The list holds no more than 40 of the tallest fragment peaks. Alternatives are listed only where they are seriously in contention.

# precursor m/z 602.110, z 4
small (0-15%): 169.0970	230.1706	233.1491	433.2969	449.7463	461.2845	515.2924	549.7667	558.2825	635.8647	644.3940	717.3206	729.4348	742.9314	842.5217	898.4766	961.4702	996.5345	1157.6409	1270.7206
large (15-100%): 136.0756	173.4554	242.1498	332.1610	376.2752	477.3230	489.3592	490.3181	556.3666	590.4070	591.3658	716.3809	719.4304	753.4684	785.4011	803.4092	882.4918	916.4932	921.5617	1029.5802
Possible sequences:
#1 [TMT6plex]-QQTESLLQLLTPAYITK[TMT6plex] 90%
Molecular formula: C104[13C]8H187N23[15N]2O32
Calculated mass: 2404.3983 Da
Matched intensity: 62%
Backbone bonds with an ion: 11 of 16
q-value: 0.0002
Measured neutral mass: 2404.411 Da
Residues the ladder does not order: Q1-E4, L10-T11, P12-A13
Annotated peaks: 136.0756: imm. Y; 169.0970: PA internal; 230.1706: whole tag; 242.1498: LQ internal; 332.1610: PAY internal; 376.2752: y1; 461.2845: y6^2; 477.3230: y2; 590.4070: y3; 716.3809: b4; 753.4684: y4; 785.4011: b5-18; 803.4092: b5; 898.4766: b6-18; 916.4932: b6; 921.5617: y6; 1029.5802: b7; 1157.6409: b8; 1270.7206: b9

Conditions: The biological source of the sample is Homo sapiens. Sample details: material: sperm from semen; clinical group: normal. Proteolysis: trypsin. The spectra come from Orbitrap Fusion, and fragmentation was by HCD.